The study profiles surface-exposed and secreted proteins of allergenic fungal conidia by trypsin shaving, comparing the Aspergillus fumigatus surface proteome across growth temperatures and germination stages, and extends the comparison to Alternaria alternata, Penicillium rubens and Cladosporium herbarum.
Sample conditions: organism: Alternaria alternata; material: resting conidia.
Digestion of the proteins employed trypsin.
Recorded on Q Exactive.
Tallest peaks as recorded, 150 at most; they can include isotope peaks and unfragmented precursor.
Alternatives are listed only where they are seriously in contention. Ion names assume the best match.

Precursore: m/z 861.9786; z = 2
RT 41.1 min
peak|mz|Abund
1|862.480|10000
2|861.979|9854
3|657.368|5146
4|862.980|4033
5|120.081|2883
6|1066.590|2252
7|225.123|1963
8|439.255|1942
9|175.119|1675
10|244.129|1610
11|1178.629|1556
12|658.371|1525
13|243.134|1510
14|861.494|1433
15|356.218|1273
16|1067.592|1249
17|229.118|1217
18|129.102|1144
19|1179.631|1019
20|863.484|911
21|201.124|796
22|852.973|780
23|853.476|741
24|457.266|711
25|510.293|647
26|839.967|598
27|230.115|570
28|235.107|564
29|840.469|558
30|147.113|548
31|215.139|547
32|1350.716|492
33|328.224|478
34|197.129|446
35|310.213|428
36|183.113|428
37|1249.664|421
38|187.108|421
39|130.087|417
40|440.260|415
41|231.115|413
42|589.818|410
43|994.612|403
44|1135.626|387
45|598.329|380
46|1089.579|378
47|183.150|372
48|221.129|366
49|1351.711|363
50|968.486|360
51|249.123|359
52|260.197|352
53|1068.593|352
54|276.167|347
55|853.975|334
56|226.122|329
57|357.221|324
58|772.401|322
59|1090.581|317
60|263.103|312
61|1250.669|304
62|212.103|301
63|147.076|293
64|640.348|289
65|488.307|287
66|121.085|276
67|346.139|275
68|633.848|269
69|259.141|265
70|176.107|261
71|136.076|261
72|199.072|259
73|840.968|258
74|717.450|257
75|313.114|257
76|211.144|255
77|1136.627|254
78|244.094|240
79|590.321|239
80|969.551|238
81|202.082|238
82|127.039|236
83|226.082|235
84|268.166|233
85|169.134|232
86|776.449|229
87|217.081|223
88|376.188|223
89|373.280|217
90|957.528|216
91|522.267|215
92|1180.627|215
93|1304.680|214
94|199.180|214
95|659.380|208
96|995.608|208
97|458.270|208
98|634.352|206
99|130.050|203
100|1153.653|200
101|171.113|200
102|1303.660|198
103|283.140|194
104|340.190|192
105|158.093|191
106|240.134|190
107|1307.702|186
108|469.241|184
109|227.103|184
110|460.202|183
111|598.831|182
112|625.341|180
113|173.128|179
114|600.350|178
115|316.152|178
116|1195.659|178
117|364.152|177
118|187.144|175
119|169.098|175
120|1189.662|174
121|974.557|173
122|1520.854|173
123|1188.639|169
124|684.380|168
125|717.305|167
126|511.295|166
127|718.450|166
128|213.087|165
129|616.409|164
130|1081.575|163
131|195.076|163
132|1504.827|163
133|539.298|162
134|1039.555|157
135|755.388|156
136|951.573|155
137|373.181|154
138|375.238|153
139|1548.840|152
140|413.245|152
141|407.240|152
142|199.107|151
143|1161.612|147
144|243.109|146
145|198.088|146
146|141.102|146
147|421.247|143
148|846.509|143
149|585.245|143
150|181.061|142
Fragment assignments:
m/z 175.119: y1+
m/z 276.167: y2+
m/z 375.238: y3+
m/z 600.350: y5+
m/z 657.368: y6+
m/z 772.401: y7+
m/z 1195.659: y11+
m/z 598.329: y11++
m/z 633.848: y12++
m/z 684.380: y13++
m/z 130.050: b1+
m/z 243.134: b2+
m/z 356.218: b3+
m/z 457.266: b4+
m/z 1066.590: b10+
m/z 1548.840: b15+
m/z 158.093: y1-NH3+
m/z 259.141: y2-NH3+
m/z 640.348: y6-NH3+
m/z 968.486: y9-NH3+
m/z 1081.575: y10-NH3+
m/z 1178.629: y11-NH3+
m/z 589.818: y11-NH3++
m/z 1249.664: y12-NH3+
m/z 625.341: y12-NH3++
m/z 1350.716: y13-NH3+
m/z 225.123: b2-H2O+
m/z 439.255: b4-H2O+
m/z 510.293: b5-H2O+
m/z 215.139: a2+
m/z 328.224: a3+
m/z 1520.854: a15+
m/z 852.973: parent-H2O++
m/z 861.979: parent++
m/z 141.102: int. AP-CO
m/z 169.098: int. AP
m/z 171.113: int. LG
m/z 173.128: int. VT-CO
m/z 183.113: int. VT-H2O
m/z 183.150: int. PL-CO
m/z 201.124: int. VT
m/z 211.144: int. PL
m/z 268.166: int. PLG
m/z 283.140: int. GPQ
m/z 539.298: int. PLGRD
m/z 357.221: b3+ M+1
m/z 440.260: b4-H2O+ M+1
m/z 458.270: b4+ M+1
m/z 511.295: b5-H2O+ M+1
m/z 590.321: y11-NH3++ M+1
m/z 598.831: y11++ M+1
m/z 634.352: y12++ M+1
m/z 658.371: y6+ M+1
m/z 659.380: y6+ M+2
m/z 853.476: parent-H2O++ M+1
m/z 853.975: parent-H2O++ M+2
m/z 862.480: parent++ M+1
m/z 862.980: parent++ M+2
m/z 863.484: parent++ M+3
m/z 1067.592: b10+ M+1
m/z 1068.593: b10+ M+2
m/z 1179.631: y11-NH3+ M+1
m/z 1180.627: y11-NH3+ M+2
m/z 1250.669: y12-NH3+ M+1
m/z 1351.711: y13-NH3+ M+1
Sequences that fit:
- (+42.01)-SLLTAPLGRDGPQVTR | 99%
Modifications: acetylation on the N-terminus | Molecular formula: C74H127N23O24 | Theoretical neutral mass: 1721.9424 Da | Precursor error: +0.1 ppm | Intensity explained: 68% | Source protein: Aldo-keto reductase yakc [NADP(+)] (AA0117_g10510, A0A177DGT1) | Observed mass: 1721.943 Da